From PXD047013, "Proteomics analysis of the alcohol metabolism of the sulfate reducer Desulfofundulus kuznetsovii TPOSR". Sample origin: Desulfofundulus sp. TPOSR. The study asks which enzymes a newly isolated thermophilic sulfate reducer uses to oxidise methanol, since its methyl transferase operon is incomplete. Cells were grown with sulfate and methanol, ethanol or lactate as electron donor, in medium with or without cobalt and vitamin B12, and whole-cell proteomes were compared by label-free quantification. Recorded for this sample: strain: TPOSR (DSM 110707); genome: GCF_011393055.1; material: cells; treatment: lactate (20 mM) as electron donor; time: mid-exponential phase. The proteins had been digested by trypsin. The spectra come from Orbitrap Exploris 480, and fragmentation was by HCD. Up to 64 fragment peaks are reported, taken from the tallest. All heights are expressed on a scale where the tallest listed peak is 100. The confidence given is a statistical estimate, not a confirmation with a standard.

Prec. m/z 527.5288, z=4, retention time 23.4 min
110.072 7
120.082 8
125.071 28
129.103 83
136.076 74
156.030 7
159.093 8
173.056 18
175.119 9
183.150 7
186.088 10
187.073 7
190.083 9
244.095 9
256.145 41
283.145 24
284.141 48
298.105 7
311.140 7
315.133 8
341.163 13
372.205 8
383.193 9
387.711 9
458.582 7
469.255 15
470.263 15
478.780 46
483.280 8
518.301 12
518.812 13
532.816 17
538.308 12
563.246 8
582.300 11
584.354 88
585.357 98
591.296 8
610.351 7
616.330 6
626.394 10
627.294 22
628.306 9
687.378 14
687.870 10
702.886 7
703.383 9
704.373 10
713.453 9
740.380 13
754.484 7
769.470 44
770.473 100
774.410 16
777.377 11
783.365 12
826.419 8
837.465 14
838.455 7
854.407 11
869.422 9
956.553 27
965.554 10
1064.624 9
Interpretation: YFKVGEIKVPGGQKEGEANG
Certainty: good, 90%
PTMs: none
Monoisotopic mass: 2106.0746 Da
Error: +5.5 ppm
Bonds covered: 7 of 19
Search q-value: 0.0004
Observed mass: 2106.086 Da
Order not shown by the fragments: Y1-F2, K3-V4, G5-I7, P10-E17, N19-G20
Ions assigned:
190.083 y2
311.140 b2
538.308 b4
837.465 b7
965.554 b8
483.280 b8^2
1064.624 b9
532.816 b9^2
616.330 b17^3
173.056 y2-NH3
244.095 y3-NH3
826.419 y17-NH3^2
283.145 a2
120.082 F immonium
136.076 Y immonium